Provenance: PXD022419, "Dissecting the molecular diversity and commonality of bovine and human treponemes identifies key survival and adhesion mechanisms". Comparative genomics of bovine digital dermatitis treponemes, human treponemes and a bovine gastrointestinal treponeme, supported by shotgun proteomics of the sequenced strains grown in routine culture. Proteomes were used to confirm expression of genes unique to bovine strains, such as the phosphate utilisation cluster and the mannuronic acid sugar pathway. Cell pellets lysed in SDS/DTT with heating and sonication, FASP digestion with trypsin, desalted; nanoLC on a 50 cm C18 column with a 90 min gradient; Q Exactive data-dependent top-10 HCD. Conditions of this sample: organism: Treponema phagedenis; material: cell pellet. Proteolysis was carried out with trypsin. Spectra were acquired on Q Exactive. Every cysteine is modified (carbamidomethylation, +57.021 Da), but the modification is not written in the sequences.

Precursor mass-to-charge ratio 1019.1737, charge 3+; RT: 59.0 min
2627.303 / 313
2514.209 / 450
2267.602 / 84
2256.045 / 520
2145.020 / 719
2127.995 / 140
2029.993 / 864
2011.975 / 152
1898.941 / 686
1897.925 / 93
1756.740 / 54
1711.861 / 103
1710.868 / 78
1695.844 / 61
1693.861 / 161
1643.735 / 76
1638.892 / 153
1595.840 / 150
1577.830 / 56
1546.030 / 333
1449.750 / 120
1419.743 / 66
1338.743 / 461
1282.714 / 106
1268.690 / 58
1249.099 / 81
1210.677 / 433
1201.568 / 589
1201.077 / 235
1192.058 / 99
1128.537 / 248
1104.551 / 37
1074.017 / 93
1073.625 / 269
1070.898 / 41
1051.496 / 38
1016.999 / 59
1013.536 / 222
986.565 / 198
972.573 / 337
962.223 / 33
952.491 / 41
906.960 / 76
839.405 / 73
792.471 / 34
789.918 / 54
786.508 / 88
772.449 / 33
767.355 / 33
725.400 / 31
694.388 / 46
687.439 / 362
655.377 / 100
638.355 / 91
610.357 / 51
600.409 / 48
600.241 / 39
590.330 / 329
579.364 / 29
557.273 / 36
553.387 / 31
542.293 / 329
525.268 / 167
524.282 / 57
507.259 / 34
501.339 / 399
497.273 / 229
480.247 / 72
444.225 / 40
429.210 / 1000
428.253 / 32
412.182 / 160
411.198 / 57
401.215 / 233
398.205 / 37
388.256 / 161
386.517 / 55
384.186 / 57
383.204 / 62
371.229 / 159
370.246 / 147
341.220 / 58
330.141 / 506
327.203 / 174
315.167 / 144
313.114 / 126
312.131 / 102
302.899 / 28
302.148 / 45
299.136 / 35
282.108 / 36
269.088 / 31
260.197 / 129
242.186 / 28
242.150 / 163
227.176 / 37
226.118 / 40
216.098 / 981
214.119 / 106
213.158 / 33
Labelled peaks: 260.20 [y2 +LK] | 388.26 [y3 +Q] | 501.34 [y4 +L] | 600.41 [y5 +V] | 687.44 [y6 +S] | 786.51 [y7 +V] | 972.57 [y9 +GE] | 1073.63 [y10 +T] | 1210.68 [y11 +H] | 1338.74 [y13 +GA] | 1595.84 [y15 +EQ] | 1710.87 [y16 +D] | 1898.94 [y18 +ST] | 2029.99 [y19 +M] | 2145.02 [y20 +N(+0.98)] | 1201.08 [y23^2 +GAQ] | 2514.21 [y24 +L] | 2627.30 [y25 +L] | 216.10 [b2 +NT] | 330.14 [b3 +N] | 429.21 [b4 +V] | 542.29 [b5 +L] | 655.38 [b6 +L] | 242.19 [y2-18] | 370.25 [y3-18] | 371.23 [y3-17] | 1577.83 [y15-18] | 789.92 [y15-17^2] | 2011.98 [y19-18] | 2128.00 [y20-17] | 2256.05 [y21-17] | 1128.54 [y21-17^2] | 1192.06 [y23-18^2] | 1249.10 [y24-17^2] | 312.13 [b3-18] | 313.11 [b3-17] | 411.20 [b4-18] | 412.18 [b4-17] | 524.28 [b5-18] | 525.27 [b5-17] | 638.36 [b6-17] | 694.39 [b7-18] | 302.15 [a3] | 401.22 [a4] | 214.12 [internal NV] | 227.18 [internal LL] | 242.15 [internal LQ] | 315.17 [internal TNV] | 327.20 [internal NVL] | 341.22 [internal VLQ] | 428.25 [internal TNVL] | 1711.86 [y16 13C]
Peptide call: NTNVLLGAQN(+0.98)MSTDEQGAHTGEVSVLQLK (95%)
Modified residues: deamidation on N10 | Chemical formula: C127H211N37O48S | Precursor error: +2.1 ppm | Intensity explained: 75% | Bonds covered: 20 of 28 | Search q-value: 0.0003 | Protein: Triosephosphate isomerase (tpiA, A0A0B7GU76) | Precursor neutral mass: 3054.499 Da | Order not fixed by the main ion series: N1-T2, G7-Q9, S12-T13, E15-Q16, G17-A18, G21-E22, L28-K29